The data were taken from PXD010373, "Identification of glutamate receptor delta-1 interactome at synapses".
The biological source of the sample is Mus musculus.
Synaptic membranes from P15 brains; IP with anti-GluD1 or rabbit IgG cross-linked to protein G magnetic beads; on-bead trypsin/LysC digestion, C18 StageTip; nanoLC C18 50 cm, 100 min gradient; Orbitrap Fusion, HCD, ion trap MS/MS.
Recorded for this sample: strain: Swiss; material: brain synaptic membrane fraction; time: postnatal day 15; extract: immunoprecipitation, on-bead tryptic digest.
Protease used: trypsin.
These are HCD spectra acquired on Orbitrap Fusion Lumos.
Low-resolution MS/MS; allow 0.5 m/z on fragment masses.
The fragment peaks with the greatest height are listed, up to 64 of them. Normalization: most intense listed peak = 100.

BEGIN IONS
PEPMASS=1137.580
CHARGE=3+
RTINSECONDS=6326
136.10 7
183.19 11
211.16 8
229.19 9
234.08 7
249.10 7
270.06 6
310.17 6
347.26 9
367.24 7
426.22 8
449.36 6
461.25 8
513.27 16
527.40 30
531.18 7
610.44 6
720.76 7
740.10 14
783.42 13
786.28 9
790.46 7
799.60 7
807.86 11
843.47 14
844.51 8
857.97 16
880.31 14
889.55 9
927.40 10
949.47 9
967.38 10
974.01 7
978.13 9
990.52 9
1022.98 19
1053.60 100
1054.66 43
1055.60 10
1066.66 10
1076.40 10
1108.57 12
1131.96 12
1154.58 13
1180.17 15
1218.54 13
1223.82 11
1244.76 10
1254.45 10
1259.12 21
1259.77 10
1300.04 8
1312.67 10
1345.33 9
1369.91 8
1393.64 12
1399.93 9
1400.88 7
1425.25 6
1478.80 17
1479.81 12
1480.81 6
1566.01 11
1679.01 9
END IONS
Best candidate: YSLNTDSSVSYIDSTVISPDNVPLGPGTAILSK
Confidence: very likely
Competing matches: none in contention
Elemental formula: C150H240N36O54 | Share of listed intensity explained: 45% | Backbone bonds with an ion: 9 of 32 | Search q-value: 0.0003 | From protein: Cell division cycle protein 27 homolog (Cdc27, A2A6Q5) | Position in protein: 224-256 | Precursor neutral mass: 3409.718 Da
Marked peaks: y2 = 234.08, y3 = 347.26, b4-NH3 = 461.25, y5-H2O = 513.27, y11++ = 527.40, y15++ = 740.10, y16++ = 783.42, y9 = 843.47, y9 isotope = 844.51, b16-H2O++ = 857.97, y18++ = 889.55, b9-H2O = 949.47, b9 = 967.38, y11 = 1053.60, y11 isotope = 1054.66, b12-H2O = 1312.67, y15 = 1478.80, y15 isotope = 1479.81, y17 = 1679.01